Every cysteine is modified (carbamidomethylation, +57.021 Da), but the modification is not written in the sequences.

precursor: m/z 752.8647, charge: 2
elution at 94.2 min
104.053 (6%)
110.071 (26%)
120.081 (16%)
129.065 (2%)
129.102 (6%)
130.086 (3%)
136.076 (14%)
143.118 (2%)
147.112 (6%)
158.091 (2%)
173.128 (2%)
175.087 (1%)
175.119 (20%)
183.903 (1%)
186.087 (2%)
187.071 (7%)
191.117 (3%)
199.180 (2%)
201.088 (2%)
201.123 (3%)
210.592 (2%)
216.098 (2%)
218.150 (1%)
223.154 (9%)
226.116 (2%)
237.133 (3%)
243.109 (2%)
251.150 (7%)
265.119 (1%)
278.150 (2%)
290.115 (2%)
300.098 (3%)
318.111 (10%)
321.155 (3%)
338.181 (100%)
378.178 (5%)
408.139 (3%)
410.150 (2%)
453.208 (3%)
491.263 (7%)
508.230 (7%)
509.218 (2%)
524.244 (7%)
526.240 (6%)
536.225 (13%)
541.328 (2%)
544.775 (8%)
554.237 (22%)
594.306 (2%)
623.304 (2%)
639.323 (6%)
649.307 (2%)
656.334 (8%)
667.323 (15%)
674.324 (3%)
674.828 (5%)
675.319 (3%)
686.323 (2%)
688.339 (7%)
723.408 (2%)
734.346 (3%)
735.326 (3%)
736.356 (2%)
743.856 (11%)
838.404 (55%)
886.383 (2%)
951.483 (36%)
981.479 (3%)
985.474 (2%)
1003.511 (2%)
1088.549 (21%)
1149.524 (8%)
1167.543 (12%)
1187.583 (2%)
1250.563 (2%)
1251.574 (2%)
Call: EGMVHISQVADYR - 99%
Formula: C64H101N19O21S
Calculated mass: 1503.7140 Da
Share of listed intensity explained: 78%
Bonds covered: 10 of 12
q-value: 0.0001
Peak annotations: 338.181: y2, 838.404: y7, 951.483: y8, 110.071: imm. H, 554.237: b5, 1088.549: y9, 175.119: y1, 667.323: b6, 136.076: imm. Y, 536.225: b5-H2O, 1167.543: b11, 743.856: precursor-H2O(2+), 318.111: b3, 223.154: internal-HI-CO, 1149.524: b11-H2O, 544.775: y9(2+), 187.071: b2, 251.150: internal-HI, 524.244: y4, 688.339: y12(2+), 104.053: imm. M, 639.323: a6, 526.240: a5, 201.123: internal-IS, 237.133: internal-VH, 981.479: b9, 300.098: b3-H2O, 453.208: y3, 734.346: y6-NH3, 321.155: y2-NH3, 594.306: y10(2+), 649.307: b6-H2O, 158.091: y1-NH3, 290.115: a3, 173.128: internal-IS-CO, 216.098: internal-SQ

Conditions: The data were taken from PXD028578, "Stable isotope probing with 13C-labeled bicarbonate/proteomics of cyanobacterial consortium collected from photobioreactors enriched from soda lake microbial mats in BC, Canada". Recorded for this sample: organism: cyanobacterial consortium (Candidatus Phormidium alkaliphilum with heterotrophic bacteria); material: cell pellet; treatment: 13C-bicarbonate (2% 13C); setting: stirred photobioreactor, 16:8 h light:dark. The proteins were cleaved with trypsin. The mass spectrometer used was Q Exactive, with HCD as the fragmentation method.